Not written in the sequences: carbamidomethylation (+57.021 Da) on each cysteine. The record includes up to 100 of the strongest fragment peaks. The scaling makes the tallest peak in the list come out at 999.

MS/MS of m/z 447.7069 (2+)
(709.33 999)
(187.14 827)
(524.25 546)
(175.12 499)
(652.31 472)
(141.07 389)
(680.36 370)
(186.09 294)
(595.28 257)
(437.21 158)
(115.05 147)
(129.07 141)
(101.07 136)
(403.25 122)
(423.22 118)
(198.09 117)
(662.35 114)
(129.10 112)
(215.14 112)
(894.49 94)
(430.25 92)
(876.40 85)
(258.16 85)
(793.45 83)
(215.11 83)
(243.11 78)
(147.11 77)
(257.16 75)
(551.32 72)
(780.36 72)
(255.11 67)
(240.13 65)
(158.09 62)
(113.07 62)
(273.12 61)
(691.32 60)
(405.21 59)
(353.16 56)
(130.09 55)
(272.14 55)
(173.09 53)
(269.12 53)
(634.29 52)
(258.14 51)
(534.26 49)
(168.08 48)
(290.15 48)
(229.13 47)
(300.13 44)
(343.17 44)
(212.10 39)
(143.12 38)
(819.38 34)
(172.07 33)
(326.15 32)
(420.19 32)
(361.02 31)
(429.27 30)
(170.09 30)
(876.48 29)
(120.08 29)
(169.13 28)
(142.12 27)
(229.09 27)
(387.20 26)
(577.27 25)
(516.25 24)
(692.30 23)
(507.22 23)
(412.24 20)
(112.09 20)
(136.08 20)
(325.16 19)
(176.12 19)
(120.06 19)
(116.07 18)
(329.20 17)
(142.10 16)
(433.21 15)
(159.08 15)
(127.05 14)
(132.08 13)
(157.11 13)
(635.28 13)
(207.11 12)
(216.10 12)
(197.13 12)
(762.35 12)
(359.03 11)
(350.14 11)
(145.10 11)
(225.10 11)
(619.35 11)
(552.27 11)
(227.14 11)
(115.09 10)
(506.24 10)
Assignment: GGAGGASFDR - 0.99
Chemical formula: C36H55N13O14
Monoisotopic mass: 893.3991 Da
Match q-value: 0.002
Cleavage: one end was not made by the enzyme
What each peak is: 709.33 y7 | 524.25 y4 | 175.12 y1 | 652.31 y6 | 141.07 int(AS-H2O) | 186.09 b3 | 595.28 y5 | 437.21 y3 | 115.05 b2 | 129.07 int(GA) | 101.07 int(GA-CO) | 198.09 int(GAS-H2O) | 215.11 a4 | 243.11 b4 | 780.36 y8 | 158.09 a3 | 273.12 y2-NH3 | 691.32 y7-H2O | 353.16 b6-H2O | 272.14 y2-H2O | 634.29 y6-H2O | 168.08 b3-H2O | 290.15 y2 | 300.13 b5 | 819.38 y9-H2O | 420.19 y3-NH3 | 120.08 imm F | 577.27 y5-H2O | 692.30 y7-NH3 | 507.22 y4-NH3 | 112.09 imm R-NH3 | 159.08 int(AS) | 157.11 y1-H2O | 635.28 y6-NH3 | 216.10 int(GAS) | 762.35 y8-H2O | 350.14 int(SFD) | 225.10 b4-H2O | 506.24 y4-H2O

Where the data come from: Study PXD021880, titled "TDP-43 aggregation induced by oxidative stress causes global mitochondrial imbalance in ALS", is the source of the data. Source species: Mus musculus. The proteins were cleaved with trypsin. Acquisition was done on Q Exactive HF. Fragments with a clear isotope pattern were recalculated as singly charged ions.